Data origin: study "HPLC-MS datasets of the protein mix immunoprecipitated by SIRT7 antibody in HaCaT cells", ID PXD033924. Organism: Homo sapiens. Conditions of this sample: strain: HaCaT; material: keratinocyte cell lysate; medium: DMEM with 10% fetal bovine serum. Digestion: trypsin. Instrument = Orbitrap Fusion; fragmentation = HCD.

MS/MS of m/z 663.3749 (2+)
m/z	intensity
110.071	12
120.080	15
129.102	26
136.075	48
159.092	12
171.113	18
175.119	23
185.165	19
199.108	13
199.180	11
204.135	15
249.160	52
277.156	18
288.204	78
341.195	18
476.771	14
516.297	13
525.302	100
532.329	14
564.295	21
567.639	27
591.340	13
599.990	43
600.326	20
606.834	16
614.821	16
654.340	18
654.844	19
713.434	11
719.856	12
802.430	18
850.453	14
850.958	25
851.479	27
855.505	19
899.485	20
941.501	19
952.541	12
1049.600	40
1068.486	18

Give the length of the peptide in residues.
11 residues long.

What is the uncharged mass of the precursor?
Evaluating 2 × (m/z − 1.00728) gives 1324.735 Da.

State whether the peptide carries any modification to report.
No, nothing to report.

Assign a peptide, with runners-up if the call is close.
IYPTFLHLHGK (confident)

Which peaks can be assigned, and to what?
110.071: H immonium, 120.080: F immonium, 129.102: y1-H2O, 136.075: Y immonium, 171.113: int. PT-CO, 199.108: int. PT, 204.135: y2, 249.160: a2, 277.156: b2, 341.195: y3, 476.771: y8++, 516.297: y9-H2O++, 525.302: y9++, 591.340: y5, 606.834: y10++, 851.479: y7, 952.541: y8, 1049.600: y9

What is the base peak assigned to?
The annotation at m/z 525.302 is y9++, which stands for the last 9 residues (PTFLHLHGK), charge 2+.